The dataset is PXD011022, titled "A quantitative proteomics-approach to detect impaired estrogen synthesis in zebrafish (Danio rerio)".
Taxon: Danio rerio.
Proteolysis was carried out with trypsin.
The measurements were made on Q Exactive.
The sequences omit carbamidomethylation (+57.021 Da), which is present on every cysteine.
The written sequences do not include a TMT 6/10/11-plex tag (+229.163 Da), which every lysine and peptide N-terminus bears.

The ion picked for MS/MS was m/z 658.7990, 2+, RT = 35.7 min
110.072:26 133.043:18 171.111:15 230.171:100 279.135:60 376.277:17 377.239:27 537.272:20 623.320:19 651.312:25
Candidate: FCNVQCPY, probability 0.98
Chemical formula: C55[13C]4H86N13[15N]O16S2
Precursor error: -4.4 ppm
Explained intensity: 83%
Bond coverage: 4 of 7
Order not fixed by the main ion series: V4-C6, P7-Y8
Ion assignments: 133.043 immonium C(cam), 230.171 cleaved tag, 279.135 y2, 377.239 b1, 537.272 b2, 623.320 a3, 651.312 b3